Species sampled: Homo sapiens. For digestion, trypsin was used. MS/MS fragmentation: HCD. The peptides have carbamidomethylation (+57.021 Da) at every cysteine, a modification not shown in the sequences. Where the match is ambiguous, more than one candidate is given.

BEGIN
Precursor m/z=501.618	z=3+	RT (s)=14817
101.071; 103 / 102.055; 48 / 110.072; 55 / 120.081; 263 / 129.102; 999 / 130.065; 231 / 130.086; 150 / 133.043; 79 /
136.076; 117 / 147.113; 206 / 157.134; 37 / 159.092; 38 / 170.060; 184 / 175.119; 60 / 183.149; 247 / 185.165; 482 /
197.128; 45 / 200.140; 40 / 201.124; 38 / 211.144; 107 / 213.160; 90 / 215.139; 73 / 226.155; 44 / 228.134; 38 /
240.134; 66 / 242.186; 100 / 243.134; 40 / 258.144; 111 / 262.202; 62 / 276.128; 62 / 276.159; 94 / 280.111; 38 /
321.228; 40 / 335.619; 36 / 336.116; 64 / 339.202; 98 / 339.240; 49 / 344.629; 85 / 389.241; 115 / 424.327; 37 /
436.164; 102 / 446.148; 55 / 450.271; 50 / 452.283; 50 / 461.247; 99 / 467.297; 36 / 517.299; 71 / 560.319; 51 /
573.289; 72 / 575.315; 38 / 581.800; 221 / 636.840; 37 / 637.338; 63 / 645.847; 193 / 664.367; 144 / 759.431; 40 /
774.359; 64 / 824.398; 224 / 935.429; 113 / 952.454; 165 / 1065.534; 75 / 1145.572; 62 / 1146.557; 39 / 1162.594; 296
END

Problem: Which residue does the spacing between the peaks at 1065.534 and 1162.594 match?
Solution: The gap amounts to 97.060; the matching residue is proline (P) at residue mass 97.053.

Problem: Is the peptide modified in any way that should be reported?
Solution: No.

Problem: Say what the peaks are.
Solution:
mz,ion
147.113,y1+ +K
276.159,y2+ +E
389.241,y3+ +L
517.299,y4+ +Q
664.367,y5+ +F
824.398,y6+ +C
952.454,y7+ +Q
1065.534,y8+ +I
1162.594,y9+ +P
581.800,y9++
645.847,y10++ +K
213.160,b2+ +VL
129.102,y1-H2O+
130.086,y1-NH3+
258.144,y2-H2O+
935.429,y7-NH3+
1145.572,y9-NH3+
573.289,y9-NH3++
636.840,y10-H2O++
637.338,y10-NH3++
211.144,b4-NH3++
185.165,a2+
215.139,int(LE-CO)
226.155,int(KP)
242.186,int(LK)
243.134,int(LE)
339.202,int(PIQ)
339.240,int(LKP)
436.164,int(QCF)
467.297,int(KPIQ)
774.359,int(PIQCFQ)
101.071,imm. Q
102.055,imm. E
120.081,imm. F
133.043,imm. C(cam)

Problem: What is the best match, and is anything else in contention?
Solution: VLKPIQCFQLEK
Conf.: confident